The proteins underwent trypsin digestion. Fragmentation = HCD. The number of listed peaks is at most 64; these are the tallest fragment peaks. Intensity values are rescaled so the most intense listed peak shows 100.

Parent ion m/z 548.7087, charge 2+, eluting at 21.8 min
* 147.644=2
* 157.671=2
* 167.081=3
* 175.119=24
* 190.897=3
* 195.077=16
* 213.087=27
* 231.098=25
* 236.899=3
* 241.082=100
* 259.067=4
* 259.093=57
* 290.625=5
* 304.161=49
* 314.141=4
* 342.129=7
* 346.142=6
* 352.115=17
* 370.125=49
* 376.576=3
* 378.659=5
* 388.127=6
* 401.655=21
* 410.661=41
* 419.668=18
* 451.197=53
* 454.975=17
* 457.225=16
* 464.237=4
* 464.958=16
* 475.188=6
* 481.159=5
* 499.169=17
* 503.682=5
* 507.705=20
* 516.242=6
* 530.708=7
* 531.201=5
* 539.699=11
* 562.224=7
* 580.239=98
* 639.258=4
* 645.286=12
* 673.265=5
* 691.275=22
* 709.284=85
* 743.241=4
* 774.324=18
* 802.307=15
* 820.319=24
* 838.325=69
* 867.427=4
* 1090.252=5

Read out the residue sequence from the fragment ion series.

The 2+ precursor ion, m/z 548.7087, has neutral mass 1095.403 Da.

y ions: C-terminus first, starting mass water plus a proton (19.018):
y1 175.119: +156.101 = R
y2 304.161: +129.042 = E
y3 451.197: +147.036 = M(+15.99)
y4 580.239: +129.042 = E
y5 709.284: +129.045 = E
y6 838.325: +129.041 = E
Remaining mass between the last y ion and MH+: 258.09 = maybe E + E

That gives <258.09>EEEM(+15.99)ER; these steps do not settle the rest.

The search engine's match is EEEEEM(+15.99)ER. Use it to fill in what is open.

258.09: EE, 258.085 by calculation
Peptide mass: 1095.403 Da (calculated).

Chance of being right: 99%
Fragment ions:
175.119  y1
231.098  a2
241.082  b2-H2O
259.093  b2
290.625  y4++
304.161  y2
346.142  y5-H2O++
370.125  b3-H2O
410.661  y6-H2O++
419.668  y6++
451.197  y3
475.188  y7-H2O++
499.169  b4-H2O
516.242  y4-CH4SO
539.699  precursor-H2O++
562.224  y4-H2O
580.239  y4
645.286  y5-CH4SO
691.275  y5-H2O
709.284  y5
774.324  y6-CH4SO
820.319  y6-H2O
838.325  y6